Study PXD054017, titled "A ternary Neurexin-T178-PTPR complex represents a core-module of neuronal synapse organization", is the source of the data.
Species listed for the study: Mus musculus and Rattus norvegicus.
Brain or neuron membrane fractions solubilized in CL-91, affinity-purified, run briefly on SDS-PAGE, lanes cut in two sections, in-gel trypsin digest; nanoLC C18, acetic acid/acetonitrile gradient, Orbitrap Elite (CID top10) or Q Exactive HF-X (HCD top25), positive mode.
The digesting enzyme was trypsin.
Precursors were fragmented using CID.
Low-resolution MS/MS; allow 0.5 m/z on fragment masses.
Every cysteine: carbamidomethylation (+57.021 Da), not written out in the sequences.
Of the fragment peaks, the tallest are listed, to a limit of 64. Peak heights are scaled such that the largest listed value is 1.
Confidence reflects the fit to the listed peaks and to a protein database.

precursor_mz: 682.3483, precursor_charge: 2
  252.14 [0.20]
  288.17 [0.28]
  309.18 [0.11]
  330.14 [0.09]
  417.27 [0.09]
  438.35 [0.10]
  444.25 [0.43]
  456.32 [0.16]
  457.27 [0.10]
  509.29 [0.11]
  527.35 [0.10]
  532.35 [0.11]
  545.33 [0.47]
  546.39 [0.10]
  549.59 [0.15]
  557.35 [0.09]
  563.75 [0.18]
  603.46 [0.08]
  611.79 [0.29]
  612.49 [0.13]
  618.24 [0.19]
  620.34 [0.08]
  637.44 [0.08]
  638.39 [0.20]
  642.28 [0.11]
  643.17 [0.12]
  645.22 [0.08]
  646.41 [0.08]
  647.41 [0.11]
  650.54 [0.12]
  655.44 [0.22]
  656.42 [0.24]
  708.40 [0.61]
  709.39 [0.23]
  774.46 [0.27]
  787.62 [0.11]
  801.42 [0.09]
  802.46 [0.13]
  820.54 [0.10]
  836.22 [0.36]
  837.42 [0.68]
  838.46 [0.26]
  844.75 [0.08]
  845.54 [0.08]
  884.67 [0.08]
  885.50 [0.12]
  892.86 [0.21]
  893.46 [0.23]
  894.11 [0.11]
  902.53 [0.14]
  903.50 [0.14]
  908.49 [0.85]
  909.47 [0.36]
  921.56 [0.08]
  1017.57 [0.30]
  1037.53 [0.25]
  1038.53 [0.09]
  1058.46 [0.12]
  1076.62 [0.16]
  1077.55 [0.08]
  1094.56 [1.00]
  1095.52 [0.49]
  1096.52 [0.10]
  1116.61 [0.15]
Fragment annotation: y9 (1094.56) | y7 (908.49) | y6 (837.42) | y5 (708.40) | y9 13C (1095.52) | y4 (545.33) | y7 13C (909.47) | y10++ (611.79) | y2 (288.17) | y6 13C (838.46) | y8 (1037.53) | b6 (656.42) | y5 13C (709.39) | b2-H2O (252.14) | b6-H2O (638.39) | b4 (456.32) | b9 (1076.62) | b7-NH3 (802.46) | b9-H2O (1058.46) | b5-H2O (509.29) | b3-H2O (309.18) | b4-H2O (438.35) | b5 (527.35) | y4 13C (546.39) | y3 (417.27) | y8 13C (1038.53) | b7-H2O (801.42)
ID: (+27.99)-LKGEAEYQEIR
Estimated confidence: 80%
Other contenders: LK(+27.99)GEAEYQEIR (prob. 10%)
These differ only in where the modification sits.